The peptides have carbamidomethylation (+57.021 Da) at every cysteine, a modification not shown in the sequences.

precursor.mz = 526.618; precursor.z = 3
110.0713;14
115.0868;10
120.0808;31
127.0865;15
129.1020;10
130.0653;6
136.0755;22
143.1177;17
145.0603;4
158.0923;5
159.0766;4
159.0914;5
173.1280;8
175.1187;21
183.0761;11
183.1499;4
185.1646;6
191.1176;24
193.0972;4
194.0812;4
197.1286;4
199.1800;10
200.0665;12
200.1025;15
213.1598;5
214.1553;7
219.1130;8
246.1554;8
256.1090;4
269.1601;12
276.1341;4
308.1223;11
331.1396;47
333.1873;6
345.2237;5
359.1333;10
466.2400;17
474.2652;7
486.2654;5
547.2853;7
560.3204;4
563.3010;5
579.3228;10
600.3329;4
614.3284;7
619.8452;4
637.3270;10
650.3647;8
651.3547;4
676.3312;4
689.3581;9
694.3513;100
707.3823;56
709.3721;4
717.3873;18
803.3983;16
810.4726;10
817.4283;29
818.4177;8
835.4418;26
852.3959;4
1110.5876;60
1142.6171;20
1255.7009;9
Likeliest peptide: AQPK(+43.01)PPINENISAR
Estimated confidence: fairly high, 85%
Competing matches: something else, very low, 15%
Mods: carbamylation on K4
Monoisotopic mass: 1576.8322 Da
Source protein: Translation initiation factor IF-3 (infC, Q9I0A0)
Protein positions: 13-26
Protein's organism: Pseudomonas aeruginosa
Measured neutral mass: 1576.832 Da
Explained peaks:
ion	m/z
y10	1110.59
y1	175.12
y7	803.40
b2	200.10
a3	269.16
b2-17	183.08
y6	689.36
y2	246.16
y10-17^2	547.29
b11-18^2	614.33
y3	333.19
y1-17	158.09

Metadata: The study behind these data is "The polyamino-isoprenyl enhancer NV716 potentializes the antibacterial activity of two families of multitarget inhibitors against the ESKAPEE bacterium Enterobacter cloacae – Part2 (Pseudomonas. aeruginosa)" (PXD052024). The sample comes from Pseudomonas aeruginosa BWHPSA046. The sample: strain: PAO1; material: total cell lysate; extract: streptavidin enrichment of desthiobiotin-clicked proteins. Digested with trypsin. The instrument was Q Exactive Plus. The peak lists were processed by MaxQuant, which moves fragments of known charge to their 1+ m/z.